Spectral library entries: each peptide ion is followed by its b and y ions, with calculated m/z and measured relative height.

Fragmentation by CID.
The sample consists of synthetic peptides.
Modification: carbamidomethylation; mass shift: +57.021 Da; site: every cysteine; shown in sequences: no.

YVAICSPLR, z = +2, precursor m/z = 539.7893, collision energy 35
[904.46,1.0] "b(8)"
[816.44,100.0] "y(7)"
[745.40,22.0] "y(6)"
[694.32,2.0] "b(6)"
[632.32,49.0] "y(5)"
[607.29,5.0] "b(5)"
[472.29,12.0] "y(4)"
[458.26,2.0] "y(8)++"
[447.26,12.0] "b(4)"
[408.72,8.0] "y(7)++"
[385.26,4.0] "y(3)"
[334.18,17.0] "b(3)"
[316.66,1.0] "y(5)++"
[263.14,25.0] "b(2)"
[236.65,3.0] "y(4)++"

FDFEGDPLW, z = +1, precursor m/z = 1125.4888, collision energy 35
[921.40,100.0] "b(8)"
[863.39,12.0] "y(7)"
[808.31,1.0] "b(7)"
[716.33,3.0] "y(6)"
[711.26,23.0] "b(6)"
[587.28,3.0] "y(5)"
[539.21,2.0] "b(4)"
[530.26,3.0] "y(4)"
[415.23,19.0] "y(3)"

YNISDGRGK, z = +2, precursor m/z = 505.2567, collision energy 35
[863.40,3.8] "b(8)"
[846.44,3.8] "y(8)"
[806.38,2.5] "b(7)"
[732.40,58.3] "y(7)"
[650.28,1.3] "b(6)"
[619.32,100.0] "y(6)"
[593.26,7.6] "b(5)"
[532.28,17.7] "y(5)"
[478.23,10.1] "b(4)"
[432.20,3.8] "b(8)++"
[423.73,21.5] "y(8)++"
[417.26,35.4] "y(4)"
[391.20,13.9] "b(3)"
[366.70,16.5] "y(7)++"
[278.11,88.6] "b(2)"
[204.13,1.3] "y(2)"
[147.11,1.3] "y(1)"